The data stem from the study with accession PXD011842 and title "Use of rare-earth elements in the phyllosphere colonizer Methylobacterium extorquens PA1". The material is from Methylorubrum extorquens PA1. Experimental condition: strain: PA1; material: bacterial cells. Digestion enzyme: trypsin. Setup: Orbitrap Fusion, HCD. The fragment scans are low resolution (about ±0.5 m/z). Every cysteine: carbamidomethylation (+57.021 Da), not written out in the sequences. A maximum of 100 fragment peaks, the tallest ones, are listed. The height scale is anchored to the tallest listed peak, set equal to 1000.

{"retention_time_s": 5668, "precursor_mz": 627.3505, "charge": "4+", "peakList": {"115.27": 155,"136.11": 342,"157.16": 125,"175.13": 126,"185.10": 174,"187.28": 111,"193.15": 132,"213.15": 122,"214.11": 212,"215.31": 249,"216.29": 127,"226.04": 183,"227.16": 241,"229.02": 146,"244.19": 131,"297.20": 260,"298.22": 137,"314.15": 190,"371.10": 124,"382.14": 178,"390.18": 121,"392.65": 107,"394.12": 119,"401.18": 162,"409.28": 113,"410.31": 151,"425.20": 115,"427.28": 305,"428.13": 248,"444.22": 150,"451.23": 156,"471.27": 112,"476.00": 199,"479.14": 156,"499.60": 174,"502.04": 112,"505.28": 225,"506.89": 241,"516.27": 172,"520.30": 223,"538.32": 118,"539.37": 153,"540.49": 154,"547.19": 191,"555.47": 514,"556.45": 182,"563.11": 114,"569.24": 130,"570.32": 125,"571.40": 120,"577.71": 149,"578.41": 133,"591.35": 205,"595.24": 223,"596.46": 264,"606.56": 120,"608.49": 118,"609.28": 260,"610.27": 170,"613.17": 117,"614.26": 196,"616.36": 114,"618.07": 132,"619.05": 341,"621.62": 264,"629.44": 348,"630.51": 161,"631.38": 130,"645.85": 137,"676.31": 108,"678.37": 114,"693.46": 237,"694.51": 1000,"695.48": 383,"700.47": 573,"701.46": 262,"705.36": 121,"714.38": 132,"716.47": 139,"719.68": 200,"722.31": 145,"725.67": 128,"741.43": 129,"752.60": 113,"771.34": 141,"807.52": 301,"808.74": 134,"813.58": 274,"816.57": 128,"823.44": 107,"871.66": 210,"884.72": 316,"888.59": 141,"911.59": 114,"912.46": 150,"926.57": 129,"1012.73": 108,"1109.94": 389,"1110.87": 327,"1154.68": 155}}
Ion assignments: immonium Y (136.11), y1-18 (157.16), y1 (175.13), b3-17 (297.20), b3 (314.15), b4-18 (409.28), b4 (427.28), y4 (516.27), y10(2+) (555.47), y5 (629.44), y5 13C (630.51), b7 (694.51), b7 13C (695.48), y6 (700.47), y6 13C (701.46), b8 (807.52), y7 (813.58), y8 (884.72), y9 (1012.73), b22(2+) or y10 (1109.94)
Likeliest peptide: QGQIPAVIYGGNQAPQAIAIDLIR (99%)
Modifications: none | Formula: C112H184N32O33 | Monoisotopic mass: 2505.3704 Da | Backbone bonds with an ion: 12 of 23 | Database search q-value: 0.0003 | Organism: Methylorubrum extorquens | Order taken from the database: Q1-Q3, P5-V7, Y9-A14, D21-I23